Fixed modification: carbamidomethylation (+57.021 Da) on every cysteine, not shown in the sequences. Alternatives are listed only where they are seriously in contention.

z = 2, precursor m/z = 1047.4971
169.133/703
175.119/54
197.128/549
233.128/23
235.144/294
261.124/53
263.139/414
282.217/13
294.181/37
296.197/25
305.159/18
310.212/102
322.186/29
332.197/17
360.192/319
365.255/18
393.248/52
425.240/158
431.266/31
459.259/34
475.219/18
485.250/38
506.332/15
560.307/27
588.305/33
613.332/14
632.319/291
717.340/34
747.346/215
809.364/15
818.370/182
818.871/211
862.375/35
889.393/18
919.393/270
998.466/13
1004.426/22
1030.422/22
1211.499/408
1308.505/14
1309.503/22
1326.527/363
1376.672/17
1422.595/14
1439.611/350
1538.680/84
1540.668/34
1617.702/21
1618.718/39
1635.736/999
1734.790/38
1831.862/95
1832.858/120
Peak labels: 175.119 (y1 +R) | 322.186 (y2 +F) | 485.250 (y3 +Y) | 632.319 (y4 +F) | 747.346 (y5 +D) | 862.375 (y6 +D) | 919.393 (y7 +G) | 1211.499 (y9 +YE) | 1326.527 (y10 +N[+0.9840]) | 1439.611 (y11 +I) | 1538.680 (y12 +V) | 1635.736 (y13 +P) | 818.370 (y13++) | 1734.790 (y14 +V) | 1831.862 (y15 +P) | 263.139 (b2 +VY) | 360.192 (b3 +P) | 459.259 (b4 +V) | 305.159 (y2-NH3) | 1030.422 (y8-H2O) | 1308.505 (y10-H2O) | 1309.503 (y10-NH3) | 1422.595 (y11-NH3) | 1618.718 (y13-NH3) | 809.364 (y13-H2O++) | 235.144 (a2) | 332.197 (a3) | 431.266 (a4) | 169.133 (internal-PV-CO) | 197.128 (internal-PV) | 233.128 (internal-YP-CO) | 261.124 (internal-YP) | 294.181 (internal-PVP) | 296.197 (internal-VPV) | 310.212 (internal-PVI) | 393.248 (internal-PVPV) | 425.240 (internal-PVIN[+0.9840]) | 506.332 (internal-PVPVI) | 588.305 (internal-PVIN[+0.9840]Y) | 717.340 (internal-PVIN[+0.9840]YE) | 818.871 (y13++ iso1) | 1832.858 (y15 iso1)
Best match: VYPVPVIN[+0.9840]YEGDDFYFR (0.99)
Calculated monoisotopic mass: 2092.9782 Da; Mass error: +0.7 ppm; Explained intensity: 97%; Bonds covered: 14 of 16; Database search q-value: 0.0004; Neutral mass: 2092.980 Da; Stretches of unproven order: V1-Y2, Y9-E10

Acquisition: Proteins were subjected to digestion with trypsin. Measured on Q Exactive HF (HCD).